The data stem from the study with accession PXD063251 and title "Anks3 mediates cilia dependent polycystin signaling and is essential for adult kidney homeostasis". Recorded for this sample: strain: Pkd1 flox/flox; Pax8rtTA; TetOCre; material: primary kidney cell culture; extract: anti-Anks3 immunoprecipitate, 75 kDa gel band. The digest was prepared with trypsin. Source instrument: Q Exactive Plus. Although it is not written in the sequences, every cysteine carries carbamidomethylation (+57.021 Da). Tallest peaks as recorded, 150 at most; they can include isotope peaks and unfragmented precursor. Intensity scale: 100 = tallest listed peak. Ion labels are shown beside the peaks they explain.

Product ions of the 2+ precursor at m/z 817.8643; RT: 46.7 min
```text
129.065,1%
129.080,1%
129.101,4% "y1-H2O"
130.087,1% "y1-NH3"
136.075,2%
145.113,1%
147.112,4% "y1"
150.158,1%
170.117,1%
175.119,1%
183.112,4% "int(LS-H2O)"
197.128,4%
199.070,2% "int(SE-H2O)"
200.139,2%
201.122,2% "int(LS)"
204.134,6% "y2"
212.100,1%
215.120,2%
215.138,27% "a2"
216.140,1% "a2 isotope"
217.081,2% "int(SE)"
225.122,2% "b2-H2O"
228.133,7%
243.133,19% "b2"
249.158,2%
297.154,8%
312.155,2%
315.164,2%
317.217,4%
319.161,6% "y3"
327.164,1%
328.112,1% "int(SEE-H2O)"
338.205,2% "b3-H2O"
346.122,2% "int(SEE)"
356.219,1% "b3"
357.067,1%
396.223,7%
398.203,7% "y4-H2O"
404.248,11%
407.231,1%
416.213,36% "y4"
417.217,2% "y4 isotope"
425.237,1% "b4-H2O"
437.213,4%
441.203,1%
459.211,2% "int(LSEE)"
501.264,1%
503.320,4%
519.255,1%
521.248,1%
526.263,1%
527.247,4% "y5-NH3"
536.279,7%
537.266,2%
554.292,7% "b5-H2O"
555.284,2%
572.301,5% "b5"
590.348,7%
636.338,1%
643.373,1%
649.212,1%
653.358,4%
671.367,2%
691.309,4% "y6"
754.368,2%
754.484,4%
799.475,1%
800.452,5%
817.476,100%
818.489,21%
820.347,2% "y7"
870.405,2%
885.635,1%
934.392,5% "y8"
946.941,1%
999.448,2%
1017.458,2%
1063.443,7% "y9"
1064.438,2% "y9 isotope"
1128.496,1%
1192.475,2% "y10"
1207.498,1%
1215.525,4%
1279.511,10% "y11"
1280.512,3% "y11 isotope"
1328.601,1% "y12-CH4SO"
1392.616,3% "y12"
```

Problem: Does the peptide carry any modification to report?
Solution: Yes, it bears oxidation on M9 and deamidation on N12.

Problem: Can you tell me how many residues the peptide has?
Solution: 14 residues in total.

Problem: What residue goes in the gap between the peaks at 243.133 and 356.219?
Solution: The spacing comes out at 113.086. That corresponds to leucine or isoleucine (L/I), residue mass 113.084.

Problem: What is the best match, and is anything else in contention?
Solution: EILSEENEM(ox)QPN(deam)GK
Chance of being right: 0.99

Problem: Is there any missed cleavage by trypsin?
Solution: Zero.